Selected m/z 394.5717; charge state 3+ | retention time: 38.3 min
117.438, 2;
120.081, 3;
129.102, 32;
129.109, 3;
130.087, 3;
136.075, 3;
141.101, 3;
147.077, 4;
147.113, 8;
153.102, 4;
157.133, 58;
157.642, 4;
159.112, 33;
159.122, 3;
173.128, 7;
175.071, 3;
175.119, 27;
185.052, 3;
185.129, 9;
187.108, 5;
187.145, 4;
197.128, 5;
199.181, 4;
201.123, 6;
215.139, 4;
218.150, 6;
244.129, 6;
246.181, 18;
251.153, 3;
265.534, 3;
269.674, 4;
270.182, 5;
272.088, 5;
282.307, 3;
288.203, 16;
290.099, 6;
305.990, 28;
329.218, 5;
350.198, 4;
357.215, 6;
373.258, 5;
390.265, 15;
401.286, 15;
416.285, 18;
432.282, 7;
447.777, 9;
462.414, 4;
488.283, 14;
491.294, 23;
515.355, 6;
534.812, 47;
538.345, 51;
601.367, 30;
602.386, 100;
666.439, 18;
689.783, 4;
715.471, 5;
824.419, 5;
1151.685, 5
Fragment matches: y1 (175.12); y2 (288.20); y3 (401.29); y4 (538.35); y4++ (269.67); y5 (666.44); y6++ (390.27); y7++ (447.78); y8++ (491.29); y9++ (534.81); b2 (201.12); a2 (173.13); internal SSD-H2O (272.09); internal SSD (290.10)
Sequences that fit: {"LSSDLKHLLR": "confident"}
Taxon: Homo sapiens
Order not shown by the fragments: none

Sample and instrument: Sample origin: Homo sapiens. The protease used was trypsin. Note that fragmentation was by HCD.